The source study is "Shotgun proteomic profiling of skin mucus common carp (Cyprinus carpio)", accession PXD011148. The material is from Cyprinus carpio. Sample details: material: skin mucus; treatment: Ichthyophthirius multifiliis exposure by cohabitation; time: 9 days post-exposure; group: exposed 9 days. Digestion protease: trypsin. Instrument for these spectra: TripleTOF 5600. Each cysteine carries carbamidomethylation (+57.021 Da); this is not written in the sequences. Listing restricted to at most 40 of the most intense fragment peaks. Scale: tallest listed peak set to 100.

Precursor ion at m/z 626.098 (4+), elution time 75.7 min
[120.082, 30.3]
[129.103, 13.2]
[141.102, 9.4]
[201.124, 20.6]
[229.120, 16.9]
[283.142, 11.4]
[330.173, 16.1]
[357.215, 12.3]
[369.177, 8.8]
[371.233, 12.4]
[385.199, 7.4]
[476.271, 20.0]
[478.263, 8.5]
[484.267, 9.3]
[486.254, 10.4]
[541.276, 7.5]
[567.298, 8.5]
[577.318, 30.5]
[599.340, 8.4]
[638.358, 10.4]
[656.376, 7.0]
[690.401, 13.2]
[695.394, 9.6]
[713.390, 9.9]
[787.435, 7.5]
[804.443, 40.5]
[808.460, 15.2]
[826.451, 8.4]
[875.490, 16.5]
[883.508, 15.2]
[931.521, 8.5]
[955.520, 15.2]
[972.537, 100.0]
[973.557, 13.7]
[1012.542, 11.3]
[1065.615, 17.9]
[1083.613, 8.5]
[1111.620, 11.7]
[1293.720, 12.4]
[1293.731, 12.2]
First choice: VETGVLKPGMVVTFAPANLTTEVK
Estimated confidence: secure
Modifications: none | Chemical formula: C113H189N27O34S | Bond coverage: 12 of 23 | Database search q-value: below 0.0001 | Measured neutral mass: 2500.363 Da | Order not fixed by the main ion series: V1-E2, T3-V5, K7-M10, V12-T13, F14-A15, T21-K24
Fragment matches:
[120.082, 30.3] immonium F
[129.103, 13.2] y1-H2O
[141.102, 9.4] ?
[201.124, 20.6] a2
[229.120, 16.9] b2
[283.142, 11.4] internal PAN
[330.173, 16.1] ?
[357.215, 12.3] y3-H2O
[369.177, 8.8] b4-H2O
[371.233, 12.4] ?
[385.199, 7.4] ?
[476.271, 20.0] y4
[478.263, 8.5] y9-NH3++
[484.267, 9.3] ?
[486.254, 10.4] b5
[541.276, 7.5] ?
[567.298, 8.5] ?
[577.318, 30.5] y5
[599.340, 8.4] b6
[638.358, 10.4] ?
[656.376, 7.0] b13++
[690.401, 13.2] y6
[695.394, 9.6] ?
[713.390, 9.9] ?
[787.435, 7.5] ?
[804.443, 40.5] y7
[808.460, 15.2] ?
[826.451, 8.4] ?
[875.490, 16.5] y8
[883.508, 15.2] ?
[931.521, 8.5] ?
[955.520, 15.2] y9-NH3
[972.537, 100.0] y9
[973.557, 13.7] ?
[1012.542, 11.3] b10
[1065.615, 17.9] ?
[1083.613, 8.5] ?
[1111.620, 11.7] b11
[1293.720, 12.4] b13-H2O
[1293.731, 12.2] ?